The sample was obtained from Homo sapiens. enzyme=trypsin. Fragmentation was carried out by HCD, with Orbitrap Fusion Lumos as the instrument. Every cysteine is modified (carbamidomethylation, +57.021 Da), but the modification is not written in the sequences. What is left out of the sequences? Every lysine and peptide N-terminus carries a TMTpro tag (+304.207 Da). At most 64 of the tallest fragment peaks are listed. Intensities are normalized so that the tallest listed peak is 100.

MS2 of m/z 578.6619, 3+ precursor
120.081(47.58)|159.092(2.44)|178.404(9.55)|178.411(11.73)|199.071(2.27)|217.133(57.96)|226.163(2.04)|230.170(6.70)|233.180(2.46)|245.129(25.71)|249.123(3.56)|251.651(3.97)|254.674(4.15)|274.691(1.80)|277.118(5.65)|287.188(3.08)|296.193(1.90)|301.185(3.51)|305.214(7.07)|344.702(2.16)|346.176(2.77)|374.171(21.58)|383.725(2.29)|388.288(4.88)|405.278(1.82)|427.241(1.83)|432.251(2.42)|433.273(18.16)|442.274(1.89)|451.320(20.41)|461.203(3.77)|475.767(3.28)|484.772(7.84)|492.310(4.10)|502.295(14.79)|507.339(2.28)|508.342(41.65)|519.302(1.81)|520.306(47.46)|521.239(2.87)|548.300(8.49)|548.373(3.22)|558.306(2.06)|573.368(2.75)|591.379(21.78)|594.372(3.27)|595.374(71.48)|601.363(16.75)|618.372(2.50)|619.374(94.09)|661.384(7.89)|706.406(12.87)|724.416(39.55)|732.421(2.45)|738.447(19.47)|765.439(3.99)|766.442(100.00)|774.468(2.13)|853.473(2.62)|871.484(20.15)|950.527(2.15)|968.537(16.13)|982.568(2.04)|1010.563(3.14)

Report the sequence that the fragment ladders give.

The precursor appears at m/z 578.6619 with charge 3+; its neutral mass is 1732.964 Da.

Start at 19.018 (water plus a proton) and follow the y series from the C-terminus:
y1 451.320: +432.302 = K(+304.21)
y2 508.342: +57.022 = G
y3 595.374: +87.032 = S
y4 724.416: +129.042 = E
y5 871.484: +147.068 = F
y6 968.537: +97.053 = P
From the final y ion to the full peptide (MH+): 765.43 = a stretch of undetermined residues

b-ion ladder, read starting at the N-terminus, from a single proton (1.007):
b1 433.273: +432.266 = Q with the terminal +304.21
b2 520.306: +87.033 = S
b3 619.374: +99.068 = V
b4 766.442: +147.068 = F
b6 1010.563: +244.121 = a gap, perhaps F + P, or L/I + M

Match: QSVFPFESGK, calculated mass 1732.965 Da.

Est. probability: 99%
Peak labels: 451.320 = y1; 226.163 = y1 2+; 508.342 = y2; 254.674 = y2 2+; 595.374 = y3; 724.416 = y4; 871.484 = y5; 968.537 = y6; 484.772 = y6 2+; 558.306 = y7 2+; 433.273 = b1; 520.306 = b2; 619.374 = b3; 766.442 = b4; 1010.563 = b6; 706.406 = y4-H2O; 853.473 = y5-H2O; 427.241 = y5-H2O 2+; 950.527 = y6-H2O; 475.767 = y6-H2O 2+; 502.295 = b2-H2O; 601.363 = b3-H2O; 405.278 = a1; 492.310 = a2; 591.379 = a3; 738.447 = a4; 982.568 = a6; 217.133 = internal-FP-CO; 245.129 = internal-FP; 249.123 = internal-FE-CO; 277.118 = internal-FE; 374.171 = internal-PFE; 461.203 = internal-PFES; 521.239 = internal-FPFE; 120.081 = imm. F; 305.214 = intact tag